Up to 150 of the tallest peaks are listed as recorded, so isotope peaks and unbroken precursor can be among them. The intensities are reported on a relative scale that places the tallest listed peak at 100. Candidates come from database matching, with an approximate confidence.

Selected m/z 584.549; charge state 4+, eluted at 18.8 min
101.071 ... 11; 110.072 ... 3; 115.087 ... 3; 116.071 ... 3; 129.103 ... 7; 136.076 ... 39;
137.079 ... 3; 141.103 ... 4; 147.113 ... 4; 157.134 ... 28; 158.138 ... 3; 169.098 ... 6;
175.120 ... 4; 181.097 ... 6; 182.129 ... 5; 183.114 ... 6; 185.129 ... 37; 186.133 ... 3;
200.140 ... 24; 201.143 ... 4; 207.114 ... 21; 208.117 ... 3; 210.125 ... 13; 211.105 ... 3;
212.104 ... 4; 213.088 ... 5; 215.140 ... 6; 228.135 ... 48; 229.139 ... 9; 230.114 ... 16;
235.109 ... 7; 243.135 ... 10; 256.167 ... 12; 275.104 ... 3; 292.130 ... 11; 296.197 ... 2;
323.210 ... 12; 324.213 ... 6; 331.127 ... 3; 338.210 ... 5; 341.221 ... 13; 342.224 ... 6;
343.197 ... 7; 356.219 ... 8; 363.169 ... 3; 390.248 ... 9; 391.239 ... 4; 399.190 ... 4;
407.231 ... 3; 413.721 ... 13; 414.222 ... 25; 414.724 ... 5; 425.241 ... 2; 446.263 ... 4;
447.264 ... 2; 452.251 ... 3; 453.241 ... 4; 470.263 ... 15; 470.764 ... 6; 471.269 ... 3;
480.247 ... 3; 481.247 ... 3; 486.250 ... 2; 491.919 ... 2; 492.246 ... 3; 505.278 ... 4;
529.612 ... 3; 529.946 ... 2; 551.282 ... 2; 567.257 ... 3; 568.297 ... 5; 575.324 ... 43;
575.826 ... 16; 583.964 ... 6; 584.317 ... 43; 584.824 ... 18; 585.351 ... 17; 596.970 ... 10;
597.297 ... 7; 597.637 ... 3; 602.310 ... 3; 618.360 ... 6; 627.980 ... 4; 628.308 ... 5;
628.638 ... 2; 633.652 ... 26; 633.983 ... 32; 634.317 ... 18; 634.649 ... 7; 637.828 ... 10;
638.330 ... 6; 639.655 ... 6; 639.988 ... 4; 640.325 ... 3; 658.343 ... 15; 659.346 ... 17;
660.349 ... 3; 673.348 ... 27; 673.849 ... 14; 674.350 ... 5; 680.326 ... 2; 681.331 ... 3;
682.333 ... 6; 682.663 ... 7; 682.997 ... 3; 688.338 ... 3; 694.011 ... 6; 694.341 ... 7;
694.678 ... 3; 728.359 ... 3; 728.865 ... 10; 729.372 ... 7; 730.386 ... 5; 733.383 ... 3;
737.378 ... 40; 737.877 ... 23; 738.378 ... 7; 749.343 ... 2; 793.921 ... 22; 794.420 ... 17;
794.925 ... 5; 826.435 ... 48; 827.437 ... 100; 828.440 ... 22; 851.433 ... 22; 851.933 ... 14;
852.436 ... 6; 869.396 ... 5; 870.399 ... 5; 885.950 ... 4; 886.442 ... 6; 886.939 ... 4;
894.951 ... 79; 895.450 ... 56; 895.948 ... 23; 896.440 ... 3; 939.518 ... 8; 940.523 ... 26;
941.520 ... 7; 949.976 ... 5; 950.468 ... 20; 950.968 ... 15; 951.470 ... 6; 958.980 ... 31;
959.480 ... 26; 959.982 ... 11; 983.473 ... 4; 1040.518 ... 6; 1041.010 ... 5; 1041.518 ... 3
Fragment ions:
y16(2+)	894.951
y16(2+) iso1	895.450
b14(2+)	737.378
immonium Y	136.076
b2	185.129
y17(2+)	958.980
a2	157.134
b13(2+)	673.348
y17(2+) iso1	959.480
b14(2+) iso1	737.877
y16(2+) iso2	895.948
y14(2+)	793.921
y15(2+)	851.433
y17-NH3(2+)	950.468
y14(2+) iso1	794.420
y17-NH3(2+) iso1	950.968
y15(2+) iso1	851.933
b13(2+) iso1	673.849
b3	256.167
immonium Q	101.071
y17(2+) iso2	959.982
y16(3+)	596.970
y11(2+)	637.828
b14-NH3(2+)	728.865
y3	390.248
b14-NH3(2+) iso1	729.372
b14(2+) iso2	738.378
y18(3+) iso1	694.341
y5	618.360
y17(3+)	639.655
y17-NH3(2+) iso2	951.470
y15(2+) iso2	852.436
y18(3+)	694.011
y11(2+) iso1	638.330
y18(2+)	1040.518
y16-NH3(2+)	886.442
y4(3+)	169.098
b13(2+) iso2	674.350
y17-H2O(2+)	949.976
y14(2+) iso2	794.925
y17(3+) iso1	639.988
y16-H2O(2+)	885.950
y4	505.278
y1	175.120
y16-NH3(2+) iso1	886.939
int. AYQ	363.169
y14(3+)	529.612
b2 iso1	186.133
y6	733.383
y17(3+) iso2	640.325
y10(2+)	602.310
a2 iso1	158.138
y18(3+) iso2	694.678
immonium Y iso1	137.079
int. QSD	331.127
y14(3+) iso1	529.946
b7	749.343
y13(3+)	491.919
Candidate: IAAYQSDIQAARGQEDLDKSR
Est. probability: 99%
Other possibilities: none found
Calculated monoisotopic mass: 2334.1564 Da; Intensity explained: 44%; Cleavages seen: 16 of 20; From protein: Type I secretion outer membrane protein, TolC family (DVU_1013, Q72DB6); Location: 263-283; Observed mass: 2334.167 Da; Order taken from the database: I1-A2, Q9-A10, R12-G13, K19-S20
Probably co-isolated: QVIPAPDVAEK, 2+, precursor 583.83. Ions: y1 147.113, b2 228.135, b3 341.221, y4 446.263, y6 658.343, y8 826.435, y9 939.518

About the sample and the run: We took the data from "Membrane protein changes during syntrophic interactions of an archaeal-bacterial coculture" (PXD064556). The study's record names Nitratidesulfovibrio vulgaris str. Hildenborough and Methanococcus maripaludis S2. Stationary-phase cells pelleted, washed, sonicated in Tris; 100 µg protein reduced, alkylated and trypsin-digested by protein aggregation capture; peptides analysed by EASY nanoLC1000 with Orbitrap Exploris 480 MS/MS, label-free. Conditions of this sample: material: whole cells; medium: CCMA medium, anaerobic, 37 °C; time: stationary phase. The peptides result from digestion with trypsin. Peptides were fragmented with HCD and the spectra were recorded on Orbitrap Exploris 480.